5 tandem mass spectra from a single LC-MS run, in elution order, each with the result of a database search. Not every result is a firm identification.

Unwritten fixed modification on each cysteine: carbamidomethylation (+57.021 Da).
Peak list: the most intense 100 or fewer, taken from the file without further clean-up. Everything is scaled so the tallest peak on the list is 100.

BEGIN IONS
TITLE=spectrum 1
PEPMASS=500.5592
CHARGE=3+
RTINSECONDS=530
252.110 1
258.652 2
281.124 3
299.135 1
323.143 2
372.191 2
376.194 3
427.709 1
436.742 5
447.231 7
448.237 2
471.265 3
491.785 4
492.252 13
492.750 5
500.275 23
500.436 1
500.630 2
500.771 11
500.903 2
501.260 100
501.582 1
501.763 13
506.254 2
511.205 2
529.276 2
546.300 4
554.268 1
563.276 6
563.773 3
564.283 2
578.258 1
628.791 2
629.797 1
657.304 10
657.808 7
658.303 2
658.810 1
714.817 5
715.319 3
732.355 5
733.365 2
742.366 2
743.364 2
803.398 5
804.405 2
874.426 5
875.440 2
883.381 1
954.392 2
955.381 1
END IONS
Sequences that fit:
1) ADGMGGHAAGEVASNR 99%
Fragment ions: 252.110 is internal-GGH; 372.191 is internal-VASN; 376.194 is y3; 447.231 is y4; 448.237 is y4 iso1; 506.254 is y10^2; 529.276 is y5-NH3; 546.300 is y5; 554.268 is y12-H2O^2; 563.276 is y12^2; 563.773 is y12^2 iso1; 628.791 is y13^2; 657.304 is y14^2; 657.808 is y14^2 iso1; 714.817 is y15^2; 715.319 is y15^2 iso1; 732.355 is y7; 733.365 is y7 iso1; 803.398 is y8; 804.405 is y8 iso1; 874.426 is y9; 954.392 is b11

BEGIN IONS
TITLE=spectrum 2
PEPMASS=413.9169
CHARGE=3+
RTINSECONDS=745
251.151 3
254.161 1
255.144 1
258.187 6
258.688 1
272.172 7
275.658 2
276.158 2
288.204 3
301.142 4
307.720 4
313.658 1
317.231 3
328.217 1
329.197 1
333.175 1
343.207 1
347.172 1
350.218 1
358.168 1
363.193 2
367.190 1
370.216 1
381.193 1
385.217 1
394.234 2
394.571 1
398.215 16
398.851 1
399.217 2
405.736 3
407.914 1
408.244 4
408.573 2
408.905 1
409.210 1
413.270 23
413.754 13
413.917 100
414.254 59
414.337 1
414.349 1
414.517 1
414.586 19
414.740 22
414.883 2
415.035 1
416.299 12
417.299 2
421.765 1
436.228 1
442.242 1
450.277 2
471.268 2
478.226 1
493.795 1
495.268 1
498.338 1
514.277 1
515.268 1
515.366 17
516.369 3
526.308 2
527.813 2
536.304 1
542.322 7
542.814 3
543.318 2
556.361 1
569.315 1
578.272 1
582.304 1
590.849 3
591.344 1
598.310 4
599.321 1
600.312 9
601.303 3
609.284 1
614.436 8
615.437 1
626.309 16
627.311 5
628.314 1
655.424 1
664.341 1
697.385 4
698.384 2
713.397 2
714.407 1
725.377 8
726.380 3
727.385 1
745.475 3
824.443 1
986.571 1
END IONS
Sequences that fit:
1) RPSGPMVVVK(me)R 75%
2) RPSGPMVVVKR(me) 15%
Fragment ions, taking the likeliest candidate: 254.161 is b2; 258.187 is y4^2; 258.688 is y4^2 iso1; 307.720 is y5^2; 313.658 is b6^2; 317.231 is y2; 363.193 is b7^2; 398.215 is b4; 399.217 is b4 iso1; 407.914 is precursor-H2O^3; 408.244 is precursor-NH3^3; 413.917 is precursor^3; 414.254 is precursor^3 iso1; 416.299 is y3; 417.299 is y3 iso1; 421.765 is y7^2; 450.277 is y8^2; 493.795 is y9^2; 495.268 is b5; 498.338 is y4-NH3; 515.366 is y4; 516.369 is y4 iso1; 526.308 is internal-PMVVV; 542.322 is y10^2; 598.310 is a6; 609.284 is b6-NH3; 614.436 is y5; 615.437 is y5 iso1; 626.309 is b6; 627.311 is b6 iso1; 628.314 is b6 iso2; 697.385 is a7; 698.384 is a7 iso1; 725.377 is b7; 726.380 is b7 iso1; 727.385 is b7 iso2; 745.475 is y6; 824.443 is b8

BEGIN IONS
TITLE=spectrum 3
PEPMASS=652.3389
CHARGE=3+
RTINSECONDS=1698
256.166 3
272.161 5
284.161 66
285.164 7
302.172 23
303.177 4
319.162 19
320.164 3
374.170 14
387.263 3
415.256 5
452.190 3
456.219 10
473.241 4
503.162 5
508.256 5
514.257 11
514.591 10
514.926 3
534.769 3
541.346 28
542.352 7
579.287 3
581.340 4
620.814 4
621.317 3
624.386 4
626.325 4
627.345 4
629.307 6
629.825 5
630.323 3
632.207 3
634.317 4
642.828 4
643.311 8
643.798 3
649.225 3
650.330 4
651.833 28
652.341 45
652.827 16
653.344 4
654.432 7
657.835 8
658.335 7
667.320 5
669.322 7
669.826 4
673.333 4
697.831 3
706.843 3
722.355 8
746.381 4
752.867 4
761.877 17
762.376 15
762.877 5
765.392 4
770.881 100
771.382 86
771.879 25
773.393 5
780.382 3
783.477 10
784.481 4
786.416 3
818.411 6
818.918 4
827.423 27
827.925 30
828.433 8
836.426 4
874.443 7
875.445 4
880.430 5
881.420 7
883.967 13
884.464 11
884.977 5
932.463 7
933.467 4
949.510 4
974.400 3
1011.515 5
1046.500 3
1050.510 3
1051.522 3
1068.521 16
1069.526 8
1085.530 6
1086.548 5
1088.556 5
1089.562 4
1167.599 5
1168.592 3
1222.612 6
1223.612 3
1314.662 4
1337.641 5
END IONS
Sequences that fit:
1) STILPEFVGHTFAVHN(deam)GK 95%
Fragment ions: 284.161 is b3-H2O; 285.164 is b3-H2O iso1; 302.172 is b3; 303.177 is b3 iso1; 319.162 is y3; 320.164 is internal-TFA; 374.170 is internal-PEF; 387.263 is a4; 415.256 is b4; 456.219 is y4; 473.241 is internal-PEFV; 534.769 is y10^2; 626.325 is y6; 652.341 is precursor^3; 657.835 is y12^2; 658.335 is y12^2 iso1; 667.320 is internal-PEFVGH; 722.355 is y13^2; 761.877 is y14-H2O^2; 762.376 is y14-H2O^2 iso1; 762.877 is y14-H2O^2 iso2; 770.881 is y14^2; 771.382 is y14^2 iso1; 771.879 is y14^2 iso2; 773.393 is y7; 818.411 is y15-H2O^2; 818.918 is y15-H2O^2 iso1; 827.423 is y15^2; 827.925 is y15^2 iso1; 828.433 is y15^2 iso2; 874.443 is y8; 875.445 is y8 iso1; 883.967 is y16^2; 884.464 is y16^2 iso1; 1011.515 is y9; 1050.510 is y10-H2O; 1051.522 is y10-H2O iso1; 1068.521 is y10; 1069.526 is y10 iso1; 1167.599 is y11; 1314.662 is y12

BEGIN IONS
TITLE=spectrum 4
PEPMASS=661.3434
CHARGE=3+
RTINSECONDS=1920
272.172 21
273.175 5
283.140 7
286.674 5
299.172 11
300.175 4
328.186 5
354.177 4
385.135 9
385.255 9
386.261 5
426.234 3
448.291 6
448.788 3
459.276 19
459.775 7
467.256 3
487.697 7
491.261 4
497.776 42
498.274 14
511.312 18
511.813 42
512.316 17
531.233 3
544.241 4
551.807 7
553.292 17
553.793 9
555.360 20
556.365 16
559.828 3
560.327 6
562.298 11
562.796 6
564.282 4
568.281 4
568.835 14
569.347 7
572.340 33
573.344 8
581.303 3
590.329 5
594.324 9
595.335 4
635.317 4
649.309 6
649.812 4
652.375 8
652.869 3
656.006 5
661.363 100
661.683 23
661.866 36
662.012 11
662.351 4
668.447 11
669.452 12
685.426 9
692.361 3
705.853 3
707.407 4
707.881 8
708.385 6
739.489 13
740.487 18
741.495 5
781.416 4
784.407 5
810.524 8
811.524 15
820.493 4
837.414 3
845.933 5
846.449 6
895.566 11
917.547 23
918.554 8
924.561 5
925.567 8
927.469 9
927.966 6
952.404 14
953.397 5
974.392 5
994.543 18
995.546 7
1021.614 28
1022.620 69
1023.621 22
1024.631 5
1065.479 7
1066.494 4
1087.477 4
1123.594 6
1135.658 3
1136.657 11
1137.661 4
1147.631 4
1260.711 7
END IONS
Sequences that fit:
1) KYEFPGDDIPIIPGSALK with a sodium ion in place of a proton (+21.982 Da); the site is not settled 90%
Fragment ions: 286.674 is y6^2; 448.291 is y9^2; 448.788 is y9^2 iso1; 487.697 is b8^2; 544.241 is b9^2; 568.281 is b4; 572.340 is y6; 573.344 is y6 iso1; 649.309 is b11^2; 649.812 is b11^2 iso1; 685.426 is y7; 705.853 is b12^2; 707.881 is y14^2; 708.385 is y14^2 iso1; 781.416 is y15^2; 837.414 is y16-NH3^2; 845.933 is y16^2; 895.566 is y9; 927.469 is y17^2; 927.966 is y17^2 iso1; 974.392 is b8; 1087.477 is b9

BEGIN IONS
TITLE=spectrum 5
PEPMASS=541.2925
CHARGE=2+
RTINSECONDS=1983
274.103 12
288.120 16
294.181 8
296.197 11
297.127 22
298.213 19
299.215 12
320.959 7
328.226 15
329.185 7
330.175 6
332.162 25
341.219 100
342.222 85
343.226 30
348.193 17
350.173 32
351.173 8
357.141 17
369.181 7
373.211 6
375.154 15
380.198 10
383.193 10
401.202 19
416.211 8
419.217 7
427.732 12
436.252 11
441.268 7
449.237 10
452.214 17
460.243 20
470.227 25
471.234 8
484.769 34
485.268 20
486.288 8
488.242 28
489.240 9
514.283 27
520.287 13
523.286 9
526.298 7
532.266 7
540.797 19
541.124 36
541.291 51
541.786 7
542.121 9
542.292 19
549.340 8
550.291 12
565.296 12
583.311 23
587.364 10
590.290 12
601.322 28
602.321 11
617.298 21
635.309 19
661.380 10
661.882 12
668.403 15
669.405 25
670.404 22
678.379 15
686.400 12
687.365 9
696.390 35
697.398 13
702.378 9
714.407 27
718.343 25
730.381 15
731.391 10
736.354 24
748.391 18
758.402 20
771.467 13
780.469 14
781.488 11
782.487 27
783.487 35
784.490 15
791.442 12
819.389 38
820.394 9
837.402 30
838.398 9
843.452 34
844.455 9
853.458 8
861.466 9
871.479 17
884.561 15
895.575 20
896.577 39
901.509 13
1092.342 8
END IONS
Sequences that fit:
1) LLTGESLFTT 98%
Fragment ions: 274.103 is internal-GES; 288.120 is internal-TGE; 328.226 is b3; 348.193 is internal-SLF; 350.173 is y3-H2O; 351.173 is y3-H2O iso1; 375.154 is internal-TGES; 401.202 is internal-LTGE; 514.283 is b5; 541.291 is precursor^2; 550.291 is y5-H2O; 583.311 is b6-H2O; 601.322 is b6; 602.321 is b6 iso1; 696.390 is b7-H2O; 697.398 is b7-H2O iso1; 714.407 is b7; 736.354 is y7-H2O; 837.402 is y8-H2O; 838.398 is y8-H2O iso1; 843.452 is b8-H2O; 844.455 is b8-H2O iso1; 861.466 is b8

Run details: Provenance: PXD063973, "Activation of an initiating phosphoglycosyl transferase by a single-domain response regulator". Sample species: Myxococcus xanthus DK 1622. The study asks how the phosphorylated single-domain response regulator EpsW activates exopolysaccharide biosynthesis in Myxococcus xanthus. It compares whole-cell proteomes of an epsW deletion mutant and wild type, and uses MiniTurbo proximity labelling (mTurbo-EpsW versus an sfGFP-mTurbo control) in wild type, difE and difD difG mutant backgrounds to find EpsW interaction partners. Sample conditions: strain: DK1622 background; material: cells. Cleaved with trypsin. MS instrument: Orbitrap Exploris 480 | fragmentation: HCD.